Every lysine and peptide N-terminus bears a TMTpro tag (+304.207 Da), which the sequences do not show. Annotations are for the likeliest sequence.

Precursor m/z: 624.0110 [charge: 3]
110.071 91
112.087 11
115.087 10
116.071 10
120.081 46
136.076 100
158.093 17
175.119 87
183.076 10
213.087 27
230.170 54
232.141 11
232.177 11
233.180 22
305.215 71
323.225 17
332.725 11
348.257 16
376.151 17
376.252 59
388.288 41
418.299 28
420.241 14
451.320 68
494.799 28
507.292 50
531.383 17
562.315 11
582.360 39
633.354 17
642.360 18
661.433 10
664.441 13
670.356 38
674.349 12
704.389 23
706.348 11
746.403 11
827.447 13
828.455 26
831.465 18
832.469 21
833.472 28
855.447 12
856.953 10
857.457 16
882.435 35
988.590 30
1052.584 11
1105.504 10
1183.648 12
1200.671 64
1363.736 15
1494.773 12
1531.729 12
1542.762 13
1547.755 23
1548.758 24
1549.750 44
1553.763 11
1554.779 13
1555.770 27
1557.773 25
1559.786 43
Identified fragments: immonium R-NH3 112.087; immonium F 120.081; immonium Y 136.076; y1-NH3 158.093; y1 175.119; tag ion 305.215; a1 348.257; internal-YPD 376.151; b1 376.252; y5++ 494.799; b2 507.292; a3 642.360; y3-NH3 661.433; b3 670.356; b5 882.435; y5 988.590; y7-NH3 1183.648; y7 1200.671; y8 1363.736; y9 1494.773
Peptide: AMYPDYFAKR
ID confidence: 0.99
PTMs: only the fixed ones
Chemical formula: C75[13C]14H134N16[15N]4O21S
Theoretical neutral mass: 1869.0104 Da
Residues whose order the peaks leave open: P4-D5, Y6-K9

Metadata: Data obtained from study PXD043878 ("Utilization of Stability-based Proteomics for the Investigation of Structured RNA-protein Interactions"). The sample derives from Homo sapiens. The sample: strain: LNCaP; material: nuclear lysate. Digestion of the proteins employed trypsin. Spectra from Orbitrap Exploris 480, fragmentation method HCD.